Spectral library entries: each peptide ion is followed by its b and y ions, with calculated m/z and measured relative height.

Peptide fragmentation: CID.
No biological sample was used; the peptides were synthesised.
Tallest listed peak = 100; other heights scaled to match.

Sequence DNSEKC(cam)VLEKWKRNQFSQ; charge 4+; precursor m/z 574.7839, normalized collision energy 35
[230.077, 9] (b2)
[234.108, 5] (y2)
[287.627, 1] (b5^2)
[303.163, 1] (y7^3)
[317.109, 1] (b3)
[365.189, 1] (y8^3)
[367.642, 1] (b6^2)
[381.177, 2] (y3)
[390.193, 1] (y6^2)
[417.177, 2] (b7^2)
[446.152, 3] (b4)
[454.241, 1] (y7^2)
[473.719, 3] (b8^2)
[488.597, 11] (y11^3)
[509.235, 4] (y4)
[538.240, 21] (b9^2)
[547.281, 19] (y8^2)
[558.619, 13] (b13^3)
[596.633, 3] (b14^3)
[611.328, 13] (y9^2)
[623.278, 4] (y5)
[660.676, 18] (y15^3)
[675.849, 24] (y10^2)
[689.686, 40] (y16^3)
[695.327, 6] (b11^2)
[717.353, 100] (b17^3)
[727.701, 7] (y17^3)
[732.391, 48] (y11^2)
[734.277, 13] (b6)
[759.375, 2] (b12^2)
[779.379, 4] (y6)
[781.926, 9] (y12^2)
[833.346, 11] (b7)
[837.425, 1] (b13^2)
[861.941, 3] (y13^2)
[894.446, 1] (b14^2)
[907.474, 2] (y7)
[925.988, 1] (y14^2)
[946.430, 2] (b8)
[958.476, 1] (b15^2)
[990.510, 1] (y15^2)
[1075.472, 3] (b9)
[1075.526, 3] (b17^2)
[1093.554, 1] (y8)
[1203.567, 1] (b10)
[1221.649, 1] (y9)
[1389.647, 1] (b11)
[1787.886, 1] (b14)

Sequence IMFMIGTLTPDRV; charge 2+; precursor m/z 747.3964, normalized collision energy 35
[245.132, 3] (b2)
[274.187, 3] (y2)
[389.214, 6] (y3)
[392.200, 9] (b3)
[401.227, 1] (y7^2)
[486.267, 100] (y4)
[486.280, 100] (y9^2)
[523.241, 14] (b4)
[587.315, 93] (y5)
[625.334, 17] (y11^2)
[636.325, 34] (b5)
[688.857, 42] (b12^2)
[693.346, 12] (b6)
[700.399, 21] (y6)
[794.394, 10] (b7)
[801.446, 17] (y7)
[858.468, 71] (y8)
[907.478, 40] (b8)
[971.552, 17] (y9)
[1008.526, 27] (b9)
[1102.593, 9] (y10)
[1105.578, 1] (b10)
[1220.605, 1] (b11)
[1249.661, 14] (y11)
[1380.701, 1] (y12)

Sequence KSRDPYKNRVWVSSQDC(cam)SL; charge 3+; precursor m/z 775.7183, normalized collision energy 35
[219.134, 1] (y2)
[244.135, 1] (b4^2)
[372.235, 2] (b3)
[374.193, 1] (b6^2)
[379.165, 9] (y3)
[438.240, 1] (b7^2)
[487.262, 61] (b4)
[494.192, 3] (y4)
[495.262, 2] (b8^2)
[573.312, 8] (b9^2)
[584.315, 1] (b5)
[622.250, 3] (y5)
[622.847, 12] (b10^2)
[668.819, 2] (y11^2)
[709.282, 11] (y6)
[715.886, 33] (b11^2)
[725.841, 1] (y12^2)
[747.378, 3] (b6)
[765.420, 50] (b12^2)
[789.888, 1] (y13^2)
[796.314, 9] (y7)
[808.936, 15] (b13^2)
[852.452, 7] (b14^2)
[871.420, 1] (y14^2)
[875.473, 3] (b7)
[895.383, 8] (y8)
[916.482, 37] (b15^2)
[919.946, 99] (y15^2)
[973.995, 100] (b16^2)
[977.460, 3] (y16^2)
[989.516, 2] (b8)
[1054.010, 11] (b17^2)
[1055.510, 6] (y17^2)
[1081.462, 6] (y9)
[1097.526, 5] (b18^2)
[1099.026, 7] (y18^2)
[1145.617, 1] (b9)
[1180.530, 1] (y10)
[1244.686, 1] (b10)
[1336.631, 1] (y11)
[1450.674, 1] (y12)
[1529.833, 1] (b12)
[1578.769, 1] (y13)
[1838.885, 1] (y15)

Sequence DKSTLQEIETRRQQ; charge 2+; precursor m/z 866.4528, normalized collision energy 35
[244.129, 1] (b2)
[275.135, 1] (y2)
[331.161, 1] (b3)
[431.236, 2] (y3)
[432.209, 1] (b4)
[458.243, 1] (b8^2)
[530.281, 1] (y8^2)
[545.293, 1] (b5)
[573.288, 1] (b10^2)
[587.337, 1] (y4)
[594.310, 1] (y9^2)
[650.852, 2] (y10^2)
[651.338, 1] (b11^2)
[673.352, 1] (b6)
[688.385, 9] (y5)
[701.376, 3] (y11^2)
[729.389, 4] (b12^2)
[744.892, 11] (y12^2)
[793.418, 14] (b13^2)
[802.394, 20] (b7)
[808.939, 100] (y13^2)
[817.427, 2] (y6)

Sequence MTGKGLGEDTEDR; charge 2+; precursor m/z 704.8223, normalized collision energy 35
[233.095, 1] (b2)
[290.117, 10] (b3)
[290.146, 10] (y2)
[323.173, 1] (b7^2)
[411.167, 1] (y7^2)
[418.212, 6] (b4)
[419.188, 3] (y3)
[445.208, 1] (b9^2)
[475.233, 5] (b5)
[496.220, 1] (y9^2)
[520.236, 31] (y4)
[560.253, 21] (b11^2)
[560.267, 21] (y10^2)
[588.317, 15] (b6)
[588.778, 54] (y11^2)
[635.263, 16] (y5)
[639.302, 20] (y12^2)
[645.339, 4] (b7)
[764.306, 9] (y6)
[774.381, 5] (b8)
[821.327, 68] (y7)
[889.408, 19] (b9)
[934.411, 22] (y8)
[990.456, 1] (b10)
[991.433, 100] (y9)
[1119.499, 15] (b11)
[1119.528, 15] (y10)
[1176.549, 9] (y11)
[1234.526, 16] (b12)
[1277.597, 2] (y12)

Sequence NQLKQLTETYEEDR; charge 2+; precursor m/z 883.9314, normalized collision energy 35
[243.109, 1] (b2)
[290.146, 4] (y2)
[356.193, 27] (b3)
[419.188, 11] (y3)
[471.196, 3] (y7^2)
[478.264, 1] (b8^2)
[484.288, 5] (b4)
[521.720, 1] (y8^2)
[548.231, 16] (y4)
[578.262, 3] (y9^2)
[610.320, 1] (b10^2)
[612.346, 23] (b5)
[642.291, 3] (y10^2)
[706.339, 25] (y11^2)
[711.294, 24] (y5)
[725.430, 20] (b6)
[739.362, 2] (b12^2)
[762.881, 48] (y12^2)
[796.876, 3] (b13^2)
[812.342, 44] (y6)
[826.478, 14] (b7)
[826.910, 14] (y13^2)
[941.385, 32] (y7)
[955.521, 12] (b8)
[1042.432, 90] (y8)
[1056.568, 8] (b9)
[1155.516, 87] (y9)
[1219.632, 7] (b10)
[1283.575, 100] (y10)
[1348.674, 7] (b11)
[1411.670, 42] (y11)
[1477.717, 4] (b12)
[1524.754, 16] (y12)
[1592.744, 15] (b13)

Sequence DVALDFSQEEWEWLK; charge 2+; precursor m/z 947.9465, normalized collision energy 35
[286.140, 9] (b3)
[399.224, 11] (b4)
[446.276, 40] (y3)
[510.245, 1] (y7^2)
[514.251, 13] (b5)
[574.275, 1] (y8^2)
[575.319, 51] (y4)
[661.319, 28] (b6)
[691.325, 2] (y10^2)
[748.351, 18] (b7)
[761.398, 58] (y5)
[805.380, 30] (y12^2)
[840.899, 47] (y13^2)
[876.410, 18] (b8)
[890.433, 41] (y14^2)
[890.441, 41] (y6)
[1005.452, 25] (b9)
[1019.483, 52] (y7)
[1134.495, 35] (b10)
[1147.542, 34] (y8)
[1234.574, 100] (y9)
[1320.574, 45] (b11)
[1381.642, 50] (y10)
[1449.617, 45] (b12)
[1496.669, 66] (y11)
[1609.753, 9] (y12)
[1635.696, 25] (b13)
[1680.790, 2] (y13)
[1748.780, 32] (b14)

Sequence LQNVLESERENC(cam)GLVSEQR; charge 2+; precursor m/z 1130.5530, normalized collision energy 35
[356.193, 7] (b3)
[432.220, 4] (y3)
[455.261, 7] (b4)
[519.252, 21] (y4)
[535.285, 2] (b9^2)
[568.345, 4] (b5)
[596.275, 1] (y10^2)
[618.321, 16] (y5)
[674.325, 47] (y11^2)
[697.388, 8] (b6)
[731.405, 9] (y6)
[738.847, 8] (y12^2)
[765.354, 3] (b13^2)
[782.363, 100] (y13^2)
[784.420, 5] (b7)
[788.426, 29] (y7)
[821.896, 3] (b14^2)
[846.884, 10] (y14^2)
[871.431, 11] (b15^2)
[903.426, 8] (y15^2)
[913.463, 7] (b8)
[948.457, 28] (y8)
[952.960, 21] (y16^2)
[979.468, 4] (b17^2)
[1009.982, 30] (y17^2)
[1043.497, 4] (b18^2)
[1062.500, 63] (y9)
[1069.564, 32] (b9)
[1191.542, 38] (y10)
[1198.606, 32] (b10)
[1312.649, 19] (b11)
[1347.643, 18] (y11)
[1472.680, 8] (b12)
[1529.701, 15] (b13)
[1563.718, 7] (y13)
[1642.785, 11] (b14)
[1692.761, 1] (y14)
[1741.854, 25] (b15)
[1805.845, 1] (y15)
[1828.886, 5] (b16)
[1957.928, 43] (b17)

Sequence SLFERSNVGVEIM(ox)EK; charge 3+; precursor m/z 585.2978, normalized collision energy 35
[201.123, 6] (b2)
[212.099, 1] (y3^2)
[276.155, 2] (y2)
[317.171, 1] (b5^2)
[333.162, 2] (y5^2)
[348.192, 2] (b3)
[382.697, 6] (y6^2)
[411.207, 5] (y7^2)
[417.709, 3] (b7^2)
[423.191, 5] (y3)
[460.742, 3] (y8^2)
[467.243, 15] (b8^2)
[477.234, 2] (b4)
[495.754, 9] (b9^2)
[517.763, 5] (y9^2)
[536.275, 16] (y4)
[545.288, 12] (b10^2)
[561.279, 3] (y10^2)
[609.809, 6] (b11^2)
[633.336, 2] (b5)
[639.330, 3] (y11^2)
[665.317, 19] (y5)
[666.351, 12] (b12^2)
[703.851, 8] (y12^2)
[720.367, 2] (b6)
[739.869, 3] (b13^2)
[764.386, 6] (y6)
[777.385, 100] (y13^2)
[804.390, 3] (b14^2)
[821.407, 30] (y7)
[834.410, 3] (b7)
[920.476, 1] (y8)
[933.479, 5] (b8)
[990.500, 4] (b9)
[1089.569, 1] (b10)
[1218.611, 1] (b11)
[1331.695, 1] (b12)

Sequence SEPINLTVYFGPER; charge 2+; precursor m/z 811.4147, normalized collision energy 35
[304.162, 1] (y2)
[314.135, 1] (b3)
[401.214, 5] (y3)
[427.219, 1] (b4)
[434.222, 1] (y7^2)
[458.236, 21] (y4)
[484.745, 1] (y8^2)
[541.262, 1] (b5)
[541.287, 1] (y9^2)
[598.309, 1] (y10^2)
[605.304, 12] (y5)
[654.346, 8] (b6)
[703.377, 100] (y12^2)
[755.393, 4] (b7)
[768.367, 27] (y6)
[854.462, 6] (b8)
[867.436, 9] (y7)
[968.484, 20] (y8)
[1017.525, 4] (b9)
[1081.568, 5] (y9)
[1164.594, 8] (b10)
[1195.611, 8] (y10)
[1221.615, 2] (b11)
[1308.695, 1] (y11)
[1318.668, 1] (b12)
[1405.747, 2] (y12)

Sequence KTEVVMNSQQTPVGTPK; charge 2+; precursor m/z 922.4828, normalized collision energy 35
[345.213, 7] (y3)
[359.193, 6] (b3)
[402.235, 16] (y4)
[414.235, 5] (y8^2)
[445.226, 2] (b8^2)
[458.261, 16] (b4)
[478.264, 2] (y9^2)
[501.303, 4] (y5)
[509.255, 1] (b9^2)
[557.329, 27] (b5)
[573.285, 3] (b10^2)
[578.801, 1] (y11^2)
[598.356, 89] (y6)
[644.322, 23] (y12^2)
[672.335, 4] (b12^2)
[688.370, 36] (b6)
[699.404, 40] (y7)
[743.390, 4] (y14^2)
[750.380, 3] (b14^2)
[800.904, 4] (b15^2)
[802.413, 16] (b7)
[827.462, 23] (y8)
[858.435, 18] (y16^2)
[889.445, 15] (b8)
[955.521, 18] (y9)
[1017.503, 21] (b9)
[1042.553, 60] (y10)
[1145.562, 28] (b10)
[1156.596, 72] (y11)
[1246.610, 64] (b11)
[1287.636, 100] (y12)
[1343.662, 6] (b12)
[1386.705, 50] (y13)
[1442.731, 39] (b13)
[1485.773, 18] (y14)
[1499.752, 7] (b14)
[1600.800, 45] (b15)
[1614.816, 10] (y15)
[1697.853, 2] (b16)
[1715.863, 8] (y16)

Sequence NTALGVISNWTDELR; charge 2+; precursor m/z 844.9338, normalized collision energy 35
[287.135, 6] (b3)
[288.203, 6] (y2)
[400.219, 6] (b4)
[417.246, 6] (y3)
[457.241, 3] (b5)
[467.225, 1] (y7^2)
[532.273, 19] (y4)
[556.309, 21] (b6)
[567.283, 1] (y9^2)
[633.320, 22] (y5)
[645.328, 1] (y11^2)
[669.393, 16] (b7)
[701.870, 6] (y12^2)
[737.388, 10] (y13^2)
[756.425, 10] (b8)
[787.912, 2] (y14^2)
[819.400, 23] (y6)
[870.468, 3] (b9)
[933.442, 41] (y7)
[1020.474, 100] (y8)
[1056.547, 10] (b10)
[1133.559, 91] (y9)
[1157.595, 9] (b11)
[1232.627, 12] (y10)
[1272.622, 6] (b12)
[1289.648, 45] (y11)
[1401.664, 4] (b13)
[1402.733, 15] (y12)
[1473.770, 2] (y13)
[1514.749, 7] (b14)